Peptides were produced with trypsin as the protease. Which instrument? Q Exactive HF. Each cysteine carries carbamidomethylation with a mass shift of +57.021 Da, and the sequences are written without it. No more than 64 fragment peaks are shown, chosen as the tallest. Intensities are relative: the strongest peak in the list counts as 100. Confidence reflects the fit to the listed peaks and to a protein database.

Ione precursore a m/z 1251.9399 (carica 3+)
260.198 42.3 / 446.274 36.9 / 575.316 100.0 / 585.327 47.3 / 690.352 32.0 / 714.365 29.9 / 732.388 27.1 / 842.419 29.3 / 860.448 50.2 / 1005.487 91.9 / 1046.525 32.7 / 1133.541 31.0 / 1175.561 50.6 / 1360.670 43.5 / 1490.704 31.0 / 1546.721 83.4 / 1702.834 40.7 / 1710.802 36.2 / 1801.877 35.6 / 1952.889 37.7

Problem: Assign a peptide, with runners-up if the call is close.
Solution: IKLDDEQYGALEDLVVNEYGEGKEADAVDEWLK, 99%

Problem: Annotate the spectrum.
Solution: 260.198 is y2 +LK | 446.274 is y3 +W | 575.316 is y4 +E | 690.352 is y5 +D | 860.448 is y7 +AV | 1046.525 is y9 +AD | 1175.561 is y10 +E | 1360.670 is y12 +GK | 1546.721 is y14 +GE | 1952.889 is y17 +NEY | 585.327 is b5 | 714.365 is b6 +E | 842.419 is b7 +Q | 1005.487 is b8 +Y | 1133.541 is b10 +GA | 1490.704 is b13 +LED | 1702.834 is b15 +LV